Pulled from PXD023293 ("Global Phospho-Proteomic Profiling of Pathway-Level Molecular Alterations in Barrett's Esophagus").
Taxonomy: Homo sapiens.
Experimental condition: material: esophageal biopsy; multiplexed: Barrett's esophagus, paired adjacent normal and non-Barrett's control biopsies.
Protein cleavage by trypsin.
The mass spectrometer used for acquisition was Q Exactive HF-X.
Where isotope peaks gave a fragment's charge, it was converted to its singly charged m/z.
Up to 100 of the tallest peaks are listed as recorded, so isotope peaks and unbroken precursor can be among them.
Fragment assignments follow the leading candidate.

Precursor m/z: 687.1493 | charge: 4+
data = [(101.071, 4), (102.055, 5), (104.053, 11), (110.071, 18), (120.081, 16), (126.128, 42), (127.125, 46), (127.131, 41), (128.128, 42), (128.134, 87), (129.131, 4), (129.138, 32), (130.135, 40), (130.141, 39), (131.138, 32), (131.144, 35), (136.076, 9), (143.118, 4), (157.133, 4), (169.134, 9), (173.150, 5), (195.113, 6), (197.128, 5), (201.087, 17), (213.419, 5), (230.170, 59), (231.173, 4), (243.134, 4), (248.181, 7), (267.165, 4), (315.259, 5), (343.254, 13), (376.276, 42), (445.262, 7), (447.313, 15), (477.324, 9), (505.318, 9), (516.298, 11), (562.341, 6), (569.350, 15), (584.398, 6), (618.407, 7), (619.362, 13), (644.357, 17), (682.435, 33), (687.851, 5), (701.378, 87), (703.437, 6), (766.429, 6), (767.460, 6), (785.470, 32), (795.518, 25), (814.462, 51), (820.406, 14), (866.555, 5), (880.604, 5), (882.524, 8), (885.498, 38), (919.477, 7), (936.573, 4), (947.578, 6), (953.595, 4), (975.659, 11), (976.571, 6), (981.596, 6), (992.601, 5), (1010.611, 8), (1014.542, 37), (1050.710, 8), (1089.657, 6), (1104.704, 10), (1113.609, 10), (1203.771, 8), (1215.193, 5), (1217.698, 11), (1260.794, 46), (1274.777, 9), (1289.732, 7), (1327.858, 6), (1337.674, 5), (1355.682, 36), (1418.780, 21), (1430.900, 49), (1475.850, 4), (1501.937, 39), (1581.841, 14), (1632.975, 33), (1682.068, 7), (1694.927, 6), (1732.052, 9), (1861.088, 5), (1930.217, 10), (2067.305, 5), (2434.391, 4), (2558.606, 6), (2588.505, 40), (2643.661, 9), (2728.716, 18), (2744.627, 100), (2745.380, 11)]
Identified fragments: 376.276 (y1), 505.318 (y2), 618.407 (y3), 975.659 (y4), 1104.704 (y5), 1203.771 (y6), 1260.794 (y7), 1430.900 (y9), 1501.937 (y10), 1632.975 (y11), 1732.052 (y12), 1861.088 (y13), 1215.193 (y20^2), 445.262 (b3), 516.298 (b4), 644.357 (b5), 701.378 (b6), 814.462 (b7), 885.498 (b8), 1014.542 (b9), 1113.609 (b10), 1355.682 (b13-17), 201.087 (int AE), 243.134 (int LE), 101.071 (immonium Q), 102.055 (immonium E), 104.053 (immonium M), 230.170 (tag ion), 126.128 (reporter), 127.125 (reporter), 127.131 (reporter), 128.128 (reporter), 128.134 (reporter), 129.131 (reporter), 129.138 (reporter), 130.135 (reporter), 130.141 (reporter), 131.138 (reporter), 131.144 (reporter), 231.173 (tag ion 13C)
Possible identities:
* [TMT6plex]-SGAAQGLAEVMAGLGVEK[TMT6plex]LEK[TMT6plex] | 99%
Formula: C112[13C]12H212N27[15N]3O36S
Calculated mass: 2744.5715 Da
Precursor mass error: -1.2 ppm
Share of listed intensity explained: 62%
Backbone bonds with an ion: 18 of 20
Protein: Stalled ribosome sensor GCN1 (GCN1, Q92616)
Species: Homo sapiens
Measured neutral mass: 2744.568 Da